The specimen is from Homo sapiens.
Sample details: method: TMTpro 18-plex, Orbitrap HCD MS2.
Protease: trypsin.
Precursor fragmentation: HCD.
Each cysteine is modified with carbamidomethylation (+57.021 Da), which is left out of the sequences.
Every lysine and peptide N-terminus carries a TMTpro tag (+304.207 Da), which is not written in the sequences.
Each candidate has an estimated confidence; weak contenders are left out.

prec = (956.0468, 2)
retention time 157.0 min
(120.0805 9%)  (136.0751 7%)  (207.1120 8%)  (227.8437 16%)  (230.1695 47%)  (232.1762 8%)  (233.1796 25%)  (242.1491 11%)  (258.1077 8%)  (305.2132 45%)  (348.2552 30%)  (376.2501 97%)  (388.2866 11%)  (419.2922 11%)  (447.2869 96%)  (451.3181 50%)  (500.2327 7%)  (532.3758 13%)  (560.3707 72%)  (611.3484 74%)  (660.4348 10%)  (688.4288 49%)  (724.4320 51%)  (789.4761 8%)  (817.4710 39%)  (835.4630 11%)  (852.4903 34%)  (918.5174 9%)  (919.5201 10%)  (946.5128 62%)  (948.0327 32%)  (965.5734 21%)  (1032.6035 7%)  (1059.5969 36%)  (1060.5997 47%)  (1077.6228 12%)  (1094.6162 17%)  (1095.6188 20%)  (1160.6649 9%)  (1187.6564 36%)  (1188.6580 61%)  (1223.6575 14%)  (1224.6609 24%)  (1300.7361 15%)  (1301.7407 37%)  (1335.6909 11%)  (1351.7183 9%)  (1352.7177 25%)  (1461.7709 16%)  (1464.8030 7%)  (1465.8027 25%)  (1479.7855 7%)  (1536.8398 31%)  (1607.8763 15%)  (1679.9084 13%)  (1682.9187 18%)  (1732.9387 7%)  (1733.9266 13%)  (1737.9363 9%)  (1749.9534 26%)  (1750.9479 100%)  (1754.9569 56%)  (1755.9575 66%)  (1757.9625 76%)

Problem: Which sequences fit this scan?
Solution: AALQEELQLCK, probability 0.99

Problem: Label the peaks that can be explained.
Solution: b1 = 376.2501; b2 = 447.2869; y2 = 611.3484; b3 = 560.3707; b6 = 946.5128; y3 = 724.4320; y1 = 451.3181; b4 = 688.4288; b7 13C = 1060.5997; whole tag = 305.2132; b5 = 817.4710; b7 = 1059.5969; b8 = 1187.6564; y4 = 852.4903; a1 = 348.2552; y5 = 965.5734; y6 13C = 1095.6188; y6 = 1094.6162; b9 = 1300.7361; y7 = 1223.6575; a3 = 532.3758; a2 = 419.2922; internal LQ = 242.1491; y4-NH3 = 835.4630; a4 = 660.4348; a6 13C = 919.5201; a6 = 918.5174; y8 = 1351.7183; internal QE = 258.1077; a5 = 789.4761; y9 = 1464.8030; internal LQEE = 500.2327

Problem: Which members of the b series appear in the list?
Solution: b1, b2, b3, b4, b5, b6, b7, b8 and b9.

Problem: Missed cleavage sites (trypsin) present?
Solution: No, none.

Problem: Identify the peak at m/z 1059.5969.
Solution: The m/z 1059.5969 peak is b7, meaning the first 7 residues (AALQEEL), charge 1+.